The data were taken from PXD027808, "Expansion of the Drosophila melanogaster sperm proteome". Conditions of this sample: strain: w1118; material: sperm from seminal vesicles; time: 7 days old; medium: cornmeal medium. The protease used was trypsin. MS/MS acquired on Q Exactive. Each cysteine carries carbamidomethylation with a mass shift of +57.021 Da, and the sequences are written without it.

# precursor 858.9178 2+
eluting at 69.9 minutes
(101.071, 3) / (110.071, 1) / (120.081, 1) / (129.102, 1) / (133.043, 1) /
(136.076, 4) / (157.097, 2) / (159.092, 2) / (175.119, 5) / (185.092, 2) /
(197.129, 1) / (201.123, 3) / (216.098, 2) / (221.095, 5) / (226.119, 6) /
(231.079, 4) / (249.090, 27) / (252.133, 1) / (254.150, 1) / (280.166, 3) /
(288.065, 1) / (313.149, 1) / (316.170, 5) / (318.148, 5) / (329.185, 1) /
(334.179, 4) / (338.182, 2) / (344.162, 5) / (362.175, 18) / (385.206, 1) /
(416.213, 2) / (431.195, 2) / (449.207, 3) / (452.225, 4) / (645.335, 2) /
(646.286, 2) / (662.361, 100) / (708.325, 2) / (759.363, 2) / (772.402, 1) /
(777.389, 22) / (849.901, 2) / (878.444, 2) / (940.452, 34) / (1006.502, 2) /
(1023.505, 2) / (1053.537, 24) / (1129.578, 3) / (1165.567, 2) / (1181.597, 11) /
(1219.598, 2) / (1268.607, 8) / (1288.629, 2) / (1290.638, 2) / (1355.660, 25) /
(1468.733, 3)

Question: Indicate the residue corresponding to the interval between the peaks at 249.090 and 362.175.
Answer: The two peaks differ by 113.085; this matches leucine or isoleucine (L/I), residue mass 113.084.

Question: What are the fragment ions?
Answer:
- 101.071: immonium Q
- 136.076: immonium Y
- 175.119: y1
- 185.092: b2-CH4SO
- 201.123: int IS
- 216.098: int SQ
- 221.095: a2
- 231.079: b2-H2O
- 249.090: b2
- 329.185: int SQL
- 334.179: a3
- 338.182: y2
- 344.162: b3-H2O
- 362.175: b3
- 385.206: b4-CH4SO
- 416.213: int ISSQ
- 431.195: b4-H2O
- 449.207: b4
- 452.225: y3
- 645.335: y5-NH3
- 646.286: b6-H2O
- 662.361: y5
- 759.363: b7-H2O
- 777.389: b7
- 940.452: b8
- 1053.537: y8
- 1181.597: y9
- 1355.660: y11
- 1468.733: y12

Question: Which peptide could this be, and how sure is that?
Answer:
* M[+15.9949]TISSQLYDPLNYR (confidence 99%)

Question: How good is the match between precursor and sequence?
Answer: The computed m/z is 858.9167; the error is therefore +1.3 ppm.